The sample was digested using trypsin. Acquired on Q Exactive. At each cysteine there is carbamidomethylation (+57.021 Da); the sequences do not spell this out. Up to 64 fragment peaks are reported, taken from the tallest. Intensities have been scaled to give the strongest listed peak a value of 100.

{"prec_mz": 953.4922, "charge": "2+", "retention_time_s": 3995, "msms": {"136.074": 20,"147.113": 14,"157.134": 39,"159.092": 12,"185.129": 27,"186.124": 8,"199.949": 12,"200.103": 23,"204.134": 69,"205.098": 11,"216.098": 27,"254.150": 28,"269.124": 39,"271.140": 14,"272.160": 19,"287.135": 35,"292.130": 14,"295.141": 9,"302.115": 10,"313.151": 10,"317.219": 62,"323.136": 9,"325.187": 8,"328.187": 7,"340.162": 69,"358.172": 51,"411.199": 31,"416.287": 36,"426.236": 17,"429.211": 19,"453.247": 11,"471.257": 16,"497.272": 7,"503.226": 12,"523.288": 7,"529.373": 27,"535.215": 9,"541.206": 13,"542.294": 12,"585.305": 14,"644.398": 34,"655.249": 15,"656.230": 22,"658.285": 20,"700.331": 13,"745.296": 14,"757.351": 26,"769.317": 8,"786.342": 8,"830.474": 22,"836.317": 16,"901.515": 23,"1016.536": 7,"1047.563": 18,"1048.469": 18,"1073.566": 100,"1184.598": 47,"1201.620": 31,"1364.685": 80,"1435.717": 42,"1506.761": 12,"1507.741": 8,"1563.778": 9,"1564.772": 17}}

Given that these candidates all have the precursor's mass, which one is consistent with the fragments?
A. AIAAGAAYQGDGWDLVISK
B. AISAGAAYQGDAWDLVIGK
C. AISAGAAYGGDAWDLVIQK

Answer: B (AISAGAAYQGDAWDLVIGK).

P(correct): 99%
Peak identities:
mz,ion
136.074,immonium Y
147.113,y1
157.134,a2
159.092,immonium W
185.129,b2
186.124,y2-H2O
200.103,int AGA
204.134,y2
216.098,int SAG
254.150,b3-H2O
271.140,int AGAA
272.160,b3
287.135,int SAGA
292.130,int YQ
302.115,int WD
317.219,y3
325.187,b4-H2O
328.187,int DLV
416.287,y4
453.247,b6-H2O
471.257,b6
529.373,y5
542.294,b7
644.398,y6
830.474,y7
901.515,y8
1016.536,y9
1073.566,y10
1184.598,y11-NH3
1201.620,y11
1364.685,y12
1435.717,y13
1506.761,y14
1563.778,y15